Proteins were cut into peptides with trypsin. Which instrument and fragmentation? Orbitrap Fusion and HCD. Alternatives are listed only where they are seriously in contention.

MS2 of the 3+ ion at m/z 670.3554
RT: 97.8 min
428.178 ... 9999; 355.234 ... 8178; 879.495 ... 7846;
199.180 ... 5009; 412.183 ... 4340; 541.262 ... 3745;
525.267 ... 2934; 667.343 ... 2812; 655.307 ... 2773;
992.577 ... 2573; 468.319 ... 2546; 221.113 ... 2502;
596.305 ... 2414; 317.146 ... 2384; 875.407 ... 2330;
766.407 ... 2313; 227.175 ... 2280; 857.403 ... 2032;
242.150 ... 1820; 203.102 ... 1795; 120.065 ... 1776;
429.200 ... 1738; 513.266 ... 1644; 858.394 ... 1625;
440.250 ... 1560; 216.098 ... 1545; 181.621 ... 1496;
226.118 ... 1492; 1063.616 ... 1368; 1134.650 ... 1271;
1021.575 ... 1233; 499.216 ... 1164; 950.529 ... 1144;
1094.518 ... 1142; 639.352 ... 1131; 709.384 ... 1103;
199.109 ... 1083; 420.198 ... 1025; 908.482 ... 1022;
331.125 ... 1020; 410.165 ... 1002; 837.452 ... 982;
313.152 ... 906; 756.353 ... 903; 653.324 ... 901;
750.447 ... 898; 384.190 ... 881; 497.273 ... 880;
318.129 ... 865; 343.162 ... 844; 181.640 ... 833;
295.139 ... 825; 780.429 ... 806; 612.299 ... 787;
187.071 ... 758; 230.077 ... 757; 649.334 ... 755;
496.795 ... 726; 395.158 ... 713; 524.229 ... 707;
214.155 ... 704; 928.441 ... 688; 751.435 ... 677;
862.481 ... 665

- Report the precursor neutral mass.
  Using (m/z − 1.00728) × 3, the mass is 2008.044 Da.

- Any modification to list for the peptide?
  The answer is no.

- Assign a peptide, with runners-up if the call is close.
  IIQLPQGELAAPTNDINTT, 99%

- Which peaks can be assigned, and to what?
    120.07 y1
  187.07 internal GE
  199.11 internal PT
  199.18 a2
  203.10 y2-H2O
  214.16 internal IQ-CO
  216.10 internal TN
  221.11 y2
  226.12 internal PQ
  227.18 b2
  230.08 internal ND
  242.15 internal IQ
  295.14 internal PTN-H2O
  313.15 internal PTN
  317.15 y3-H2O
  318.13 y3-NH3
  331.13 internal TND
  343.16 internal NDI
  355.23 b3
  384.19 internal APTN
  412.18 internal PQGE
  428.18 internal PTND
  468.32 b4
  525.27 internal PQGEL
  541.26 internal PTNDI
  596.31 internal PQGELA
  655.31 internal PTNDIN
  750.45 b7
  857.40 y8-H2O
  875.41 y8
  879.50 b8
  928.44 y9-H2O
  992.58 b9
  1063.62 b10
  1134.65 b11

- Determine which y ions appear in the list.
  y1, y2 and y8.

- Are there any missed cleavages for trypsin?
  Missed sites: 0.